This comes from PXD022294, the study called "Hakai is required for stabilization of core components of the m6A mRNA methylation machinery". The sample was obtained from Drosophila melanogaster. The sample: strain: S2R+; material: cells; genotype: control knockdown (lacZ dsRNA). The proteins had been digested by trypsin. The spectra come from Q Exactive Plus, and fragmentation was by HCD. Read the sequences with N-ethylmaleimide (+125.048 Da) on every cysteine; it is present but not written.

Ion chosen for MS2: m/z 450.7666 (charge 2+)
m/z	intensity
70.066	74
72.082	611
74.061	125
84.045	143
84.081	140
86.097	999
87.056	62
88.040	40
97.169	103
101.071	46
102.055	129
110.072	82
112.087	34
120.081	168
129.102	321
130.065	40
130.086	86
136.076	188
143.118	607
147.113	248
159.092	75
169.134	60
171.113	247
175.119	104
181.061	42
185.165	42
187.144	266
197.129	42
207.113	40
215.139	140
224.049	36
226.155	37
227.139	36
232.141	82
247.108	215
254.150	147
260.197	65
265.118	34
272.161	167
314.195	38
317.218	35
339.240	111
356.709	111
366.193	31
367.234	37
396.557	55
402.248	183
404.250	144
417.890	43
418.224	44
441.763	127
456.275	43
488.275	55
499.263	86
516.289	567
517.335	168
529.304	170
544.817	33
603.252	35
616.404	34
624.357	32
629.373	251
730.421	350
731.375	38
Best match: GLTLNGLGR [confident]
Mods: none
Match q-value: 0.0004
Neutral mass: 899.519 Da
Peaks accounted for: L/I immonium = 86.097, a2 = 143.118, y5 = 516.289, y7 = 730.421, int. LT-CO = 187.144, y6 = 629.373, b2 = 171.113, y4 = 402.248, b3 = 272.161, b3-H2O = 254.150, int. LT = 215.139, p-H2O++ = 441.763, T immonium = 74.061, y7-H2O++ = 356.709, y1 = 175.119, y5-NH3 = 499.263, y2 = 232.141, N immonium = 87.056, int. LT-H2O = 197.129, b4-H2O = 367.234, R-NH3 immonium = 112.087